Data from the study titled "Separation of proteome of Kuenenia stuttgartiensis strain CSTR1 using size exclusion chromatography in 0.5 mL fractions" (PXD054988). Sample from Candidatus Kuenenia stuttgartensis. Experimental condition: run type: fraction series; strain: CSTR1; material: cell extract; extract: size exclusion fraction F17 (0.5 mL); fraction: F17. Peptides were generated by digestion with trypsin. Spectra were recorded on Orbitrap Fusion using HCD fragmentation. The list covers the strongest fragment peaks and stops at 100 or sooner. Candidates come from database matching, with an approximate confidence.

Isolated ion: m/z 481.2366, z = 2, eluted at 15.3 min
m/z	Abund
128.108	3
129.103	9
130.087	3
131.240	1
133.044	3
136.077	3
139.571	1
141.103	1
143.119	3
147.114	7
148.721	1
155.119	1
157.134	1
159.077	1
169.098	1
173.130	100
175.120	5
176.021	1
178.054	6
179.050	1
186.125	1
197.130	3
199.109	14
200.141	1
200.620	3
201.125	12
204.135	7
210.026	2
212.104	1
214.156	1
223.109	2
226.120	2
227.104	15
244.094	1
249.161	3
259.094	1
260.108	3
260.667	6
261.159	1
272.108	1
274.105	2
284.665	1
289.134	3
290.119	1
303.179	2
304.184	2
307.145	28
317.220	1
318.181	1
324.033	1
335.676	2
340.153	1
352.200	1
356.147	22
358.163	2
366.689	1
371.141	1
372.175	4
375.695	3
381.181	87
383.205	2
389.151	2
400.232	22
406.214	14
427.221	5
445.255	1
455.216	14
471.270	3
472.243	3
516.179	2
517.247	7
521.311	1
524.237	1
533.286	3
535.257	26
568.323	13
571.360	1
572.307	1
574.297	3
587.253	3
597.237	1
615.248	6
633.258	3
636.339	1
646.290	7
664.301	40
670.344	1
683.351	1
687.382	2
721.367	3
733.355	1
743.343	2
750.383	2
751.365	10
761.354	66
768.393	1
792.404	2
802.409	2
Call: SIPEEVC(cam)K (99%)
Calculated monoisotopic mass: 960.4586 Da
Precursor mass error: +0.0 ppm
Backbone bonds with an ion: 6 of 7
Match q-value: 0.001
From protein: LL-diaminopimelate aminotransferase (dapC, Q1Q3U7)
Precursor neutral mass: 960.459 Da
Peak annotations: 173.130 (a2) | 381.181 (y6++) | 761.354 (y6) | 664.301 (y5) | 307.145 (y2) | 535.257 (y4) | 356.147 (internal PEE) | 227.104 (internal PE) | 199.109 (internal PE-CO) | 406.214 (y3) | 455.216 (internal PEEV) | 201.125 (b2) | 129.103 (y1-H2O) | 517.247 (y4-H2O) | 646.290 (y5-H2O) | 147.114 (y1) | 615.248 (internal PEEVC(cam)) | 427.221 (b4) | 372.175 (y6-H2O++) | 289.134 (y2-H2O) | 133.044 (imm. C(cam)) | 130.087 (y1-NH3) | 260.108 (internal VC(cam)) | 743.343 (y6-H2O) | 358.163 (internal EEV) | 389.151 (internal EVC(cam)) | 259.094 (internal EE) | 290.119 (y2-NH3) | 371.141 (internal EVC(cam)-H2O) | 340.153 (internal EEV-H2O)